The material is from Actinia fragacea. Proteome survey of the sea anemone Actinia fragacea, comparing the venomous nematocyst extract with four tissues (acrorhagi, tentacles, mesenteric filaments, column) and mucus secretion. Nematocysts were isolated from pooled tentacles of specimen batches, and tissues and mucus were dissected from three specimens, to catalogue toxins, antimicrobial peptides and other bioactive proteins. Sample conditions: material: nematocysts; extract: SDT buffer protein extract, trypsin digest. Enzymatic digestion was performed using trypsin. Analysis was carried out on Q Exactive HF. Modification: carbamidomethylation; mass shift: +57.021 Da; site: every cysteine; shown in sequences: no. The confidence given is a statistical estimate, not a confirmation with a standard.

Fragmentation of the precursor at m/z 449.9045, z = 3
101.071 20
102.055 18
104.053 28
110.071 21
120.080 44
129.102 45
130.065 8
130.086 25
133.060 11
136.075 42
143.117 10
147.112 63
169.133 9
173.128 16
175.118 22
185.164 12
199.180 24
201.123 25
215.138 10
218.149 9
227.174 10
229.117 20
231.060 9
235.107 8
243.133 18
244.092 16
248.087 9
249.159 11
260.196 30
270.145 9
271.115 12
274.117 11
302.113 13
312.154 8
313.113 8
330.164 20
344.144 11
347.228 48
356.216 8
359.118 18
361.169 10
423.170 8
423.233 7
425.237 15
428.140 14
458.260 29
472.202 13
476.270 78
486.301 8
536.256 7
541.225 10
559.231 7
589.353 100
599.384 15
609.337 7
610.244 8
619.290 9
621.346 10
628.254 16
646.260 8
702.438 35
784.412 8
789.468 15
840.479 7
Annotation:
147.112 y1
260.196 y2
347.228 y3
476.270 y4
589.353 y5
702.438 y6
789.468 y7
229.117 b2
344.144 b3
472.202 b4
559.231 b5
646.260 b6
129.102 y1-H2O
130.086 y1-NH3
458.260 y4-H2O
541.225 b5-H2O
628.254 b6-H2O
201.123 a2
199.180 internal LI-CO
215.138 internal IE-CO
227.174 internal LI
231.060 internal DD
243.133 internal IE
244.092 internal DQ
312.154 internal IES-H2O
330.164 internal IES
356.216 internal LIE
359.118 internal DDQ
101.071 Imm-Q
102.055 Imm-E
Potential peptides:
#1 IDDQSSLIESLK	high
Elemental formula: C57H98N14O23 | Precursor error: -0.9 ppm | Intensity explained: 63% | Bond coverage: 10 of 11 | Source protein: Myosin heavy chain, striated muscle-like isoform X1 (LOC116299520, A0A6P8IE54) | Residues: 1084-1095 | Precursor neutral mass: 1346.692 Da | Order not fixed by the main ion series: I1-D2